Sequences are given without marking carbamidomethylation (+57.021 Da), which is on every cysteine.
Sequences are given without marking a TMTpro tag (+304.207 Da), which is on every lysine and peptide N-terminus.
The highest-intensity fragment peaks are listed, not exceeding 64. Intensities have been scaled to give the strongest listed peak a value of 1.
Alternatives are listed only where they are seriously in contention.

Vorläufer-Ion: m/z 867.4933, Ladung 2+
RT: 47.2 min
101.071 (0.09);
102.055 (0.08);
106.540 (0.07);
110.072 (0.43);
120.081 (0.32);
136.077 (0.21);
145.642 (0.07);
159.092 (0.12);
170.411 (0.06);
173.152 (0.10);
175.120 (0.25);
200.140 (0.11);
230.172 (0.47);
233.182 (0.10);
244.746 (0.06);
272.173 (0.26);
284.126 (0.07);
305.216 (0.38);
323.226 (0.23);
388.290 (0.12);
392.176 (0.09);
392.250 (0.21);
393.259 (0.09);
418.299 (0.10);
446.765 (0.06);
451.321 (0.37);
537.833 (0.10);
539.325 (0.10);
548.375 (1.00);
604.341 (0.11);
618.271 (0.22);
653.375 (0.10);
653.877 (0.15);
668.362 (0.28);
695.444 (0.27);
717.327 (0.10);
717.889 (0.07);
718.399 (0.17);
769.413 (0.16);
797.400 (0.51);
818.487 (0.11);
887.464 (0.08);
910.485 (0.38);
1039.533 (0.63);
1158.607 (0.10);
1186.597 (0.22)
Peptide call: SFEELEFPK, fairly confident, 90%
Chemical formula: C69[13C]14H126N12[15N]4O23; Error: +10.8 ppm; Intensity explained: 53%; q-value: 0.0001; Source protein: Phosphorylase b kinase regulatory subunit beta (Phkb, Q7TSH2); Organism: Mus musculus; Neutral mass: 1732.972 Da
Peak identities:
| m/z | ion |
|---|---|
| 548.375 | y2 |
| 1039.533 | b6 |
| 797.400 | b4 |
| 305.216 | tag ion |
| 910.485 | b5 |
| 451.321 | y1 |
| 120.081 | imm. F |
| 668.362 | b3 |
| 695.444 | y3 |
| 1186.597 | b7 |
| 392.250 | b1 |
| 769.413 | a4 |
| 1158.607 | a7 |
| 539.325 | b2 |
| 102.055 | imm. E |

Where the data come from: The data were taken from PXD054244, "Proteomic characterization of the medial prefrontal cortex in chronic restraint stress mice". Material from Mus musculus was analysed. The sample: material: medial prefrontal cortex. Digestion was done with trypsin. Mass spectrometer: Orbitrap Fusion Lumos.